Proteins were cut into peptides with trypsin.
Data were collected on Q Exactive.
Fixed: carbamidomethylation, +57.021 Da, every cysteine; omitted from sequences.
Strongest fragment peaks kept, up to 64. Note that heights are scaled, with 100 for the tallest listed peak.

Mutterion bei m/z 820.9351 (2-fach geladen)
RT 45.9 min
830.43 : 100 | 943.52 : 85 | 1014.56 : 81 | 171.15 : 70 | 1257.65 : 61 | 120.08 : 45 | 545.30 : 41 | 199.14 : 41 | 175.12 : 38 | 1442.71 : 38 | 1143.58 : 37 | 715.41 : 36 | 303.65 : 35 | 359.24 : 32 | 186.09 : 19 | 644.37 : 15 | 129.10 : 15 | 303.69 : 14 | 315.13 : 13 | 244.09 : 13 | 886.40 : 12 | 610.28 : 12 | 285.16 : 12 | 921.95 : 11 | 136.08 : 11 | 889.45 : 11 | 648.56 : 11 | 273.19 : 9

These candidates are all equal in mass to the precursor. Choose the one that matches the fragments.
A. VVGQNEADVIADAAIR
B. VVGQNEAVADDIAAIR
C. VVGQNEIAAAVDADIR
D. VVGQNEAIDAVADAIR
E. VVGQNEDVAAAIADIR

D, i.e. VVGQNEAIDAVADAIR. The number of matched b and y ions is 9 for A, 8 for B, 7 for C, 12 for D and 6 for E.

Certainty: very strong
Identified fragments: 175.12 y_1 +R, 359.24 y_3 +AI, 545.30 y_5 +AD, 644.37 y_6 +V, 715.41 y_7 +A, 830.43 y_8 +D, 943.52 y_9 +I, 1014.56 y_10 +A, 1143.58 y_11 +E, 1257.65 y_12 +N, 1442.71 y_14 +GQ, 199.14 b_2 +VV, 610.28 b_6-NH3, 171.15 a_2, 186.09 internal GQ, 244.09 internal NE, 285.16 internal VGQ, 315.13 internal NEA